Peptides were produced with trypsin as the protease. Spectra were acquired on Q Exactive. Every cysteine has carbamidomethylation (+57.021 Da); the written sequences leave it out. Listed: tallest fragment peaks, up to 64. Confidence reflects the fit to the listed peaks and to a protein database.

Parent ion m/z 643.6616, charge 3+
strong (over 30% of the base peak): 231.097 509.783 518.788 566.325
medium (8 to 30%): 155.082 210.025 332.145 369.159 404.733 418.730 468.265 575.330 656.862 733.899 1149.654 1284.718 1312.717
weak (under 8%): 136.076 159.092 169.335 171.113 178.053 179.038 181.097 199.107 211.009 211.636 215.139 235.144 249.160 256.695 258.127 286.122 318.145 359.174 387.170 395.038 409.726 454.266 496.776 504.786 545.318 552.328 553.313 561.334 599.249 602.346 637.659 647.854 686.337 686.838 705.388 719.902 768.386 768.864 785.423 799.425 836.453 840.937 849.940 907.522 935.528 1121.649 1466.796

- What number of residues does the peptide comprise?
  Residue count: 18.

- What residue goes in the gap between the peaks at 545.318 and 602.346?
  Subtraction gives 57.028, which matches the residue mass of glycine (G) (57.021).

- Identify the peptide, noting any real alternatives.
  AGRFLGPHVTLYPGMTPD
Confidence in the match: 0.99
Next best: nothing close

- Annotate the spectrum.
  [(136.076, "Y immonium"), (155.082, "int GP"), (171.113, "int LG"), (181.097, "int TP-H2O"), (199.107, "int TP"), (215.139, "int TL"), (231.097, "y2"), (286.122, "int PGM"), (318.145, "int YPG"), (332.145, "y3"), (387.170, "int PGMT"), (409.726, "b8-H2O(2+)"), (418.730, "b8(2+)"), (468.265, "b9(2+)"), (509.783, "b10-H2O(2+)"), (518.788, "b10(2+)"), (545.318, "b5"), (566.325, "b11-H2O(2+)"), (575.330, "b11(2+)"), (599.249, "y6-H2O"), (602.346, "b6"), (637.659, "prec-H2O(3+)"), (647.854, "b12-H2O(2+)"), (656.862, "b12(2+)"), (705.388, "b13(2+)"), (733.899, "b14(2+)"), (799.425, "b15(2+)"), (836.453, "b8"), (840.937, "b16-H2O(2+)"), (849.940, "b16(2+)"), (907.522, "a9"), (935.528, "b9"), (1149.654, "b11"), (1284.718, "a12"), (1312.717, "b12"), (1466.796, "b14")]

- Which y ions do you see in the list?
  y2 and y3.